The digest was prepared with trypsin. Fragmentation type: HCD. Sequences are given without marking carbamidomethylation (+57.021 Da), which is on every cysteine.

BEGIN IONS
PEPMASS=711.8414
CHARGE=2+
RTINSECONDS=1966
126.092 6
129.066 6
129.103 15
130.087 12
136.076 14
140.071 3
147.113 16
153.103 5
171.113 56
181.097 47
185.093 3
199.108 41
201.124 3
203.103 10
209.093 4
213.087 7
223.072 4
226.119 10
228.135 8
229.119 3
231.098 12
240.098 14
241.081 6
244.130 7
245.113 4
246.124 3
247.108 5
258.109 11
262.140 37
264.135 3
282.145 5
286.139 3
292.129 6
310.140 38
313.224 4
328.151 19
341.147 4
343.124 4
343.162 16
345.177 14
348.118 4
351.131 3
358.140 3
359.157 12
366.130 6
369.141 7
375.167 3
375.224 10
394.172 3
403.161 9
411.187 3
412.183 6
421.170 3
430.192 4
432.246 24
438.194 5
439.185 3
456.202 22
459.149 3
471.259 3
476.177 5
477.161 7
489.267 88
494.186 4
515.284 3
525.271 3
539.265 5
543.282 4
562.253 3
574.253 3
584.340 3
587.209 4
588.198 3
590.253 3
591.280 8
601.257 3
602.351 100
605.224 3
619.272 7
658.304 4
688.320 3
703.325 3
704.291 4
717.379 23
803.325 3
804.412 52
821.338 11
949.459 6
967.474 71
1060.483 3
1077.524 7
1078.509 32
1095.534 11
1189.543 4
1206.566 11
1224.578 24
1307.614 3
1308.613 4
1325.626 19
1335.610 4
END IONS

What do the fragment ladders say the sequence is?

For precursor m/z 711.8414 and charge 2+: neutral mass 1421.668 Da.

y series, read from the C-terminus, beginning at water plus a proton (19.018):
y1 147.113: +128.095 = K
y2 262.140: +115.027 = D
y3 375.224: +113.084 = L/I
y4 432.246: +57.022 = G
y5 489.267: +57.021 = G
y6 602.351: +113.084 = L/I
y7 717.379: +115.028 = D
y8 804.412: +87.033 = S
y9 967.474: +163.062 = Y
y10 1095.534: +128.060 = Q
y11 1224.578: +129.044 = E
y12 1325.626: +101.048 = T
Whole peptide (MH+) minus the last y ion: 97.05 = P

b ladder (N-terminus first), start = proton (1.007):
b2 199.108: +198.101 = tentatively P + T, order unknown
b3 328.151: +129.043 = E
b5 619.272: +291.121 = tentatively Q + Y, order unknown
b7 821.338: +202.066 = tentatively A + M, or D + S, order unknown

The match is PTEQYSDIGGLDK (calculated mass 1421.667 Da). The steps do not tell L from I, so the letters chosen there are not shown by the ladders.

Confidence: very high
Fragment annotation: 602.35 = y6; 489.27 = y5; 967.47 = y9; 171.11 = a2; 804.41 = y8; 181.10 = b2-H2O; 199.11 = b2; 310.14 = b3-H2O; 262.14 = y2; 1078.51 = y10-NH3; 432.25 = y4; 1224.58 = y11; 717.38 = y7; 1325.63 = y12; 328.15 = b3; 343.16 = int. DIGG; 147.11 = y1; 129.10 = y1-H2O; 240.10 = int. EQ-H2O; 136.08 = immonium Y; 231.10 = int. TE; 359.16 = int. TEQ; 130.09 = y1-NH3; 1095.53 = y10; 1206.57 = y11-H2O; 821.34 = b7; 258.11 = int. EQ; 375.22 = y3; 203.10 = int. TE-CO; 403.16 = int. EQY-H2O; 591.28 = a5; 228.14 = int. IGG; 244.13 = y2-H2O; 1077.52 = y10-H2O; 619.27 = b5; 213.09 = int. TE-H2O; 366.13 = int. YSD; 949.46 = y9-H2O; 292.13 = int. QY; 539.27 = y10-H2O 2+; 245.11 = y2-NH3; 341.15 = int. TEQ-H2O; 348.12 = int. YSD-H2O; 1308.61 = y12-H2O iso1; 494.19 = int. QYSD; 229.12 = int. DI; 471.26 = y5-H2O; 803.33 = b7-H2O; 584.34 = y6-H2O; 286.14 = int. DIG; 439.19 = b4-NH3; 1307.61 = y12-H2O; 264.14 = int. QY-CO; 703.33 = precursor-NH3 2+; 201.12 = int. DI-CO; 421.17 = int. EQY; 601.26 = b5-H2O